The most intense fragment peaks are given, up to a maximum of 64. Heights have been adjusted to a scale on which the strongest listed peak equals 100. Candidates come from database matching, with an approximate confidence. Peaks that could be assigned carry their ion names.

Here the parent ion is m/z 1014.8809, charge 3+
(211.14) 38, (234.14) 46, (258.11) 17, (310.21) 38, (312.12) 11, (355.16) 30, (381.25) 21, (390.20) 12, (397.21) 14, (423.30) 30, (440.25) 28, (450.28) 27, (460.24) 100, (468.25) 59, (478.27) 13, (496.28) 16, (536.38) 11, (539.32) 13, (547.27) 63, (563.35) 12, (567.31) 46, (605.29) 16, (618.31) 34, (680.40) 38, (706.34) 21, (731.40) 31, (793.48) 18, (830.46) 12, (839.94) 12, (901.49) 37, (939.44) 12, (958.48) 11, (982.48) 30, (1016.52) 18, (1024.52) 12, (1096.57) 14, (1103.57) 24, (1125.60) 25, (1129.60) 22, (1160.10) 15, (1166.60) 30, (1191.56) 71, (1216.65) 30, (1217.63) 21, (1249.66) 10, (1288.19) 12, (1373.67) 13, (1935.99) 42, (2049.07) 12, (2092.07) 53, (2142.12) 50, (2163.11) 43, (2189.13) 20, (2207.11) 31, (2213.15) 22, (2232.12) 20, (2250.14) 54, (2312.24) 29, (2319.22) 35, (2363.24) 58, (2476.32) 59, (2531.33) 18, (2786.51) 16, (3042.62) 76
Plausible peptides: no reliable match

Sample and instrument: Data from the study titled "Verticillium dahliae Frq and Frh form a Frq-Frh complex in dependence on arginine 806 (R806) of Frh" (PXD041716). The biological material was derived from Verticillium dahliae JR2. The sample: strain: JR2; material: mycelium; medium: simulated xylem medium; time: 2 days; extract: GFP pull-down eluate. The protease here was trypsin. Data acquired on Q Exactive HF. Where isotope peaks gave a fragment's charge, it was converted to its singly charged m/z.